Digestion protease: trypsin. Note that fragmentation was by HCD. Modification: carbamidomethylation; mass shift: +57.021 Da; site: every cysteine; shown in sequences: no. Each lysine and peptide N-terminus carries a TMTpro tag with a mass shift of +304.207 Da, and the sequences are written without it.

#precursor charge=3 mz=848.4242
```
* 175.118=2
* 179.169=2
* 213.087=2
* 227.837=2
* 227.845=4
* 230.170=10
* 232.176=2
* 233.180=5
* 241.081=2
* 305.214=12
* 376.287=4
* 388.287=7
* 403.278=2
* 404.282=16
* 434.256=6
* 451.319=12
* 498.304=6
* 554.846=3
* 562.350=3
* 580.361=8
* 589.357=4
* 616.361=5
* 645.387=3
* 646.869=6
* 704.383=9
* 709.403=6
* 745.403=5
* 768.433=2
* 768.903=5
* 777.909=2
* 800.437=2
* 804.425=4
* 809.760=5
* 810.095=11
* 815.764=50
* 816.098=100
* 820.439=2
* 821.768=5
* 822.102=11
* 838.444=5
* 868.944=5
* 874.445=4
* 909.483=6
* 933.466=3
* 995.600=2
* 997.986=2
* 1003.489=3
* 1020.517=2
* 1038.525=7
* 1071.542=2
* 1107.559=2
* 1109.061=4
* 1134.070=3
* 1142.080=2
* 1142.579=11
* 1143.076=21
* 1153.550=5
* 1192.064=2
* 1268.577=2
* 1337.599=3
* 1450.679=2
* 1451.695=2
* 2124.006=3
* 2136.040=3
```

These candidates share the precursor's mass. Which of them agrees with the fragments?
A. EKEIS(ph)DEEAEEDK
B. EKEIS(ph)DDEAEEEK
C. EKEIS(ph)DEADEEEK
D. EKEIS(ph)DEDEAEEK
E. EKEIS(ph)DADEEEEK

B fits best. Matched b and y ions: 7 for A, 12 for B, 10 for C, 10 for D and 10 for E.

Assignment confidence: 0.99
Fragment matches: [(451.319, "y1"), (580.361, "y2"), (709.403, "y3"), (838.444, "y4"), (909.483, "y5"), (1038.525, "y6"), (1153.550, "y7"), (1268.577, "y8"), (434.256, "b1"), (995.600, "b3"), (498.304, "b3++"), (554.846, "b4++"), (562.350, "y2-H2O"), (820.439, "y4-H2O"), (1020.517, "y6-H2O"), (1337.599, "y9-H3PO4"), (1450.679, "y10-H3PO4"), (589.357, "b5-H3PO4++"), (646.869, "b6-H3PO4++"), (704.383, "b7-H3PO4++"), (768.903, "b8-H3PO4++"), (804.425, "b9-H3PO4++"), (868.944, "b10-H3PO4++"), (933.466, "b11-H3PO4++"), (997.986, "b12-H3PO4++"), (815.764, "prec-H3PO4+++"), (305.214, "intact tag"), (816.098, "prec-H3PO4+++ M+1"), (1451.695, "y10-H3PO4 M+1")]